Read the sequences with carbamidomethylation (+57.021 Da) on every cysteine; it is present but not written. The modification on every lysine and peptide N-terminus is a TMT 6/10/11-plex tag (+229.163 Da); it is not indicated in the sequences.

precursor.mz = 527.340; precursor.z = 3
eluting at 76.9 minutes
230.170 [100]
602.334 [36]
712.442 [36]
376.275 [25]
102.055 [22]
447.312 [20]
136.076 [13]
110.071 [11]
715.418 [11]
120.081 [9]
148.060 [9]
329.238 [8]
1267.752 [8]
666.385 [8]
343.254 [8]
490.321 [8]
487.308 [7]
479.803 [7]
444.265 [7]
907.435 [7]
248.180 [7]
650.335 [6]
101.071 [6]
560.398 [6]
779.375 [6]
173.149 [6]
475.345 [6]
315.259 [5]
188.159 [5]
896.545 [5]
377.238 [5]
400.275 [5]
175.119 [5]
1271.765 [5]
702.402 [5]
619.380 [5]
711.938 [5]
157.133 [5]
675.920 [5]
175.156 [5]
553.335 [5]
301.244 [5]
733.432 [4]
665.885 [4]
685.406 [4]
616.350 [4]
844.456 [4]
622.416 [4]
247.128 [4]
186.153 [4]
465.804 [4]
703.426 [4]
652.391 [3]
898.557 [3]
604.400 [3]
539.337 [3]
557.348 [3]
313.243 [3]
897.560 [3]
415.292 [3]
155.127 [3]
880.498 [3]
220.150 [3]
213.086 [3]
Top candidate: IKEEFVK (confidence 0.35) / LKEEFVK (confidence 0.35)
These differ only by I and L, which have the same mass.
Fragment annotation for the first candidate: 102.055 (E immonium), 120.081 (F immonium), 230.170 (tag ion), 315.259 (a1), 343.254 (b1), 376.275 (y1), 475.345 (y2), 479.803 (b4++), 553.335 (b5++), 604.400 (y3-H2O), 619.380 (y6++), 622.416 (y3), 880.498 (y5)

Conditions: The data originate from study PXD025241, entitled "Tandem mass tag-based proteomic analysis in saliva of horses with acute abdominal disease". The sample originates from Equus caballus. Recorded for this sample: material: saliva; mixed conditions: acute abdominal disease and healthy horses with pooled internal standard. Digestion enzyme: trypsin. The instrument was Q Exactive Plus.